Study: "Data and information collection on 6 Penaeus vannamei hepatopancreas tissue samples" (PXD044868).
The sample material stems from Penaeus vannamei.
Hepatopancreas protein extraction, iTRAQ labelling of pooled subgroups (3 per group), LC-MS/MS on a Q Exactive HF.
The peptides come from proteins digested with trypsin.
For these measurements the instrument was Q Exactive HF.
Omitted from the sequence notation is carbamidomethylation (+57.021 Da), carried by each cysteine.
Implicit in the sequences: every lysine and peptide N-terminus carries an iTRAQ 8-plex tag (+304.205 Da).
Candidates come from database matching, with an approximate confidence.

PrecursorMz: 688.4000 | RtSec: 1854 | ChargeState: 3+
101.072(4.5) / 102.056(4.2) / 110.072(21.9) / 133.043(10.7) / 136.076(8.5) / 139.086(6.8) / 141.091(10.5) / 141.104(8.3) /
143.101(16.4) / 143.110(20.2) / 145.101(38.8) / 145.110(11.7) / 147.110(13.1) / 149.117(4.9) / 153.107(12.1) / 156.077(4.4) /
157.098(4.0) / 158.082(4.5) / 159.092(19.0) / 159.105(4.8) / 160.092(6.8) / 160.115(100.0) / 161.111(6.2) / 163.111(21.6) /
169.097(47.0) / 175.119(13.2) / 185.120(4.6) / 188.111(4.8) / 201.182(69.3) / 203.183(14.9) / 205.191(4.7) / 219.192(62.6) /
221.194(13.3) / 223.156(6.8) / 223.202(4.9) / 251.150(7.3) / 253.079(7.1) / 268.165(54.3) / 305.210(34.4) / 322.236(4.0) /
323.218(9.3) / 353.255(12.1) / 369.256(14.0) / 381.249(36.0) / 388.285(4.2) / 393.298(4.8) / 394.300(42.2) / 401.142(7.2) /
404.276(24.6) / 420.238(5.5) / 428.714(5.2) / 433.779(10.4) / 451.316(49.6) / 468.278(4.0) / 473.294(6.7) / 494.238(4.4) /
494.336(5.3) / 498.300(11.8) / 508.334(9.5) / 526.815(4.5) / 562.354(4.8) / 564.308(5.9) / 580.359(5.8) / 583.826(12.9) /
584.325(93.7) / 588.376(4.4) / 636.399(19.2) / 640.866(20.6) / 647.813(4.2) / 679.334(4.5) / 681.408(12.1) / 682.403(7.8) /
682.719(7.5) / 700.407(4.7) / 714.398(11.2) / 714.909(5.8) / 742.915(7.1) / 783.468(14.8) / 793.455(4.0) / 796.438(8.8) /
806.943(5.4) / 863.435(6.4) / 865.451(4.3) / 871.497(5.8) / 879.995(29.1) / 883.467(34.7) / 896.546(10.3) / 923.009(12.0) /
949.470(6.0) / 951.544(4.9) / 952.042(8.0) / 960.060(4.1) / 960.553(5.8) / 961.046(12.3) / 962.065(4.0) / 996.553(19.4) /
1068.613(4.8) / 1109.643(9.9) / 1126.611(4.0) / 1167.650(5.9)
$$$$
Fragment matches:
  451.316 y1 +K
  636.399 y3 +GQ
  783.468 y4 +F
  896.546 y5 +I
  1068.613 y7 +GD
  369.256 b1^2 +K
  433.779 b2^2 +E
  498.300 b3^2 +E
  526.815 b4^2 +G
  1167.650 b5 +D
  584.325 b5^2
  640.866 b6^2 +I
  714.398 b7^2 +F
  742.915 b8^2 +G
  806.943 b9^2 +Q
  562.354 y2-NH3
  682.403 prec-H2O^3
  682.719 prec-NH3^3
  101.072 Q immonium
  102.056 E immonium
  305.210 intact tag
Call: KEEGDIFGQK (confident)
Modifications: only the fixed ones | Chemical formula: C71[13C]21H151N22[15N]3O27 | Calculated monoisotopic mass: 2062.1827 Da | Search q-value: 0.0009